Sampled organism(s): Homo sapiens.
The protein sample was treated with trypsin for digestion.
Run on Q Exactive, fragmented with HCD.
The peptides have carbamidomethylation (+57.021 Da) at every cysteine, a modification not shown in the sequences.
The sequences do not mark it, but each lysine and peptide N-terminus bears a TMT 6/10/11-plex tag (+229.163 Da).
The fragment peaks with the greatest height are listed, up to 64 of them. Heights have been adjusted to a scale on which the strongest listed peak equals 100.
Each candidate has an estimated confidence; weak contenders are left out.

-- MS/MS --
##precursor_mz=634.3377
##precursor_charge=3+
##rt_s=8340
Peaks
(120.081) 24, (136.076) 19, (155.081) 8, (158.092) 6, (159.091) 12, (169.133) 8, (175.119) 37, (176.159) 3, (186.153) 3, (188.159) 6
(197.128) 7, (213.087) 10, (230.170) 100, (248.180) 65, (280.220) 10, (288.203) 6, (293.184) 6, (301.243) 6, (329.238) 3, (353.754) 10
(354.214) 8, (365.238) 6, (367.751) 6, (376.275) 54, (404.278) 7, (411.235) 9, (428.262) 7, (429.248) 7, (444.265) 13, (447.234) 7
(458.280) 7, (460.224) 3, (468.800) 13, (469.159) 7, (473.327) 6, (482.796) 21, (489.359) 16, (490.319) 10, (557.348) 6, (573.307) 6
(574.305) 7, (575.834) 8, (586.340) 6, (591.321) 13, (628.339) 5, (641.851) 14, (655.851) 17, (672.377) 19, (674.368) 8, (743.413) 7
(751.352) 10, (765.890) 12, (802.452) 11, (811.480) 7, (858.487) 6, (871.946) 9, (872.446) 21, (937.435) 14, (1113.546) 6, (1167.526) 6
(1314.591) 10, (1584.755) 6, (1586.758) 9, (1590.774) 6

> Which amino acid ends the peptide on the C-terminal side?
Arginine [R].

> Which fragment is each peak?
175.119: y1 | 428.262: y4 | 591.321: y5 | 751.352: y6 | 937.435: y7 | 1167.526: y9 | 1314.591: y10 | 367.751: b2²⁺ | 482.796: b4²⁺ | 575.834: b5²⁺ | 655.851: b6²⁺ | 765.890: b8²⁺ | 158.092: y1-NH3 | 354.214: y3-NH3 | 411.235: y4-NH3 | 574.305: y5-NH3 | 628.339: precursor-H2O³⁺ | 120.081: immonium F | 136.076: immonium Y | 159.091: immonium W | 230.170: cleaved tag

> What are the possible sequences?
{"KFTEWCYGPVR": "highly likely, 90%"}

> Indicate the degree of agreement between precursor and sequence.
Theoretical m/z = 634.3430, thus error = -8.3 ppm.